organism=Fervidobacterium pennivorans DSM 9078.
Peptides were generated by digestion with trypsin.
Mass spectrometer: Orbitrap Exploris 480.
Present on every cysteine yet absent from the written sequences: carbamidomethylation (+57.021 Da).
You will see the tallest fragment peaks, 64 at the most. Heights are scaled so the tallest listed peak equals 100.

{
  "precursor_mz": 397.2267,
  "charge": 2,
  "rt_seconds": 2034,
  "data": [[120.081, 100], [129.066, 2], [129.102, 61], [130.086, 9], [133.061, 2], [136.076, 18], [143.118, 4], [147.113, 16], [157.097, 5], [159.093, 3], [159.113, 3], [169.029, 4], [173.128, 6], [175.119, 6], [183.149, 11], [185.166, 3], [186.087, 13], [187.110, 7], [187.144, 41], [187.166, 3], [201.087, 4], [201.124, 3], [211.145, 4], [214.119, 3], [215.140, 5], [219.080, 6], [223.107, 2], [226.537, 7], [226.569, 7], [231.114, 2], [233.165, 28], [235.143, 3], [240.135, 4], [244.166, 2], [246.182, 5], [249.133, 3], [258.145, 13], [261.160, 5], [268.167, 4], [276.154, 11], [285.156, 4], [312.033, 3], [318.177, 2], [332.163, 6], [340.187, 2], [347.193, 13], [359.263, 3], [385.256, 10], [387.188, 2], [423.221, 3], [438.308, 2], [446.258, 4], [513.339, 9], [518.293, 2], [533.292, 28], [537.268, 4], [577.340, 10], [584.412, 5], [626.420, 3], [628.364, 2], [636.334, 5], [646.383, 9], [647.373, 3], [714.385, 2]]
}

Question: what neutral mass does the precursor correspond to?
It is 792.439 Da, since (m/z − 1.00728) × 2 gives that value.

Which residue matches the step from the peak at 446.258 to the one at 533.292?
Taking the difference yields 87.034, in agreement with serine (S), residue mass 87.032.

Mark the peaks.
y1 +K (147.113), y2 +E (276.154), y3 +A (347.193), y4 +V (446.258), y5 +S (533.292), y6 +L (646.383), b2 +FL (261.160), b5 +SVA (518.293), y1-H2O (129.102), y1-NH3 (130.086), y2-H2O (258.145), y6-H2O (628.364), a2 (233.165), internal LS-CO (173.128), internal AE (201.087), internal LS (201.124), internal SVAE (387.188), imm(F) (120.081)

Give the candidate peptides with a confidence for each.
FLSVAEK
Certainty: 99%
Alternative assignments: none in contention

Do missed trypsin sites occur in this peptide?
Zero.